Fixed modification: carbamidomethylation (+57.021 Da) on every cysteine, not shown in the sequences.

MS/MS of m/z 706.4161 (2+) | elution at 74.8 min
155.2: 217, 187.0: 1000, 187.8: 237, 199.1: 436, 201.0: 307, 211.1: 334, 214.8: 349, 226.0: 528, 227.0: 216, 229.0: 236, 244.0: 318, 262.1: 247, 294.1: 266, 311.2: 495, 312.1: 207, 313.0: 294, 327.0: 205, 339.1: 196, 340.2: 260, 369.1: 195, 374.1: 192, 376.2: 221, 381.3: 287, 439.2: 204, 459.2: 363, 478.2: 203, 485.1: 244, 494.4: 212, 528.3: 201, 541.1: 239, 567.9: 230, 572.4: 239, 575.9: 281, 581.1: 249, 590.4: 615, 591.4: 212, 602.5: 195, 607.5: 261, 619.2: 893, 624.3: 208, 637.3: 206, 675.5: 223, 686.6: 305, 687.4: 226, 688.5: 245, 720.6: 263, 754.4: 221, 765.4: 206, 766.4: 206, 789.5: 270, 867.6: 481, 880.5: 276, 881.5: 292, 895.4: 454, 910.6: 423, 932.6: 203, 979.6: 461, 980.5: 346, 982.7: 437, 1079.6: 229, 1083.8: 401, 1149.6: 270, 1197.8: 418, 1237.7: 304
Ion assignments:
- 155.2: y1
- 381.3: y3
- 494.4: y4
- 607.5: y5
- 720.6: y6
- 867.6: y7
- 982.7: y8
- 1083.8: y9
- 1197.8: y10
- 311.2: b3-H2O
- 528.3: b5-NH3
- 187.0: a2
Hits:
* DVNTDFLLILLK[+8.0142] (firm, 99%)
Mods: a heavy SILAC label on K12 | Calculated mass: 1410.8214 Da | Mass error: -2.6 ppm | Protein: ATP-dependent RNA helicase DHX30 (DHX30, Q7L2E3) | Order taken from the database: D1-V2

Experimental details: The specimen is from Homo sapiens. The proteins were cleaved with trypsin. Setup: Orbitrap Ascend, HCD. The fragment scans are low resolution (about ±0.5 m/z).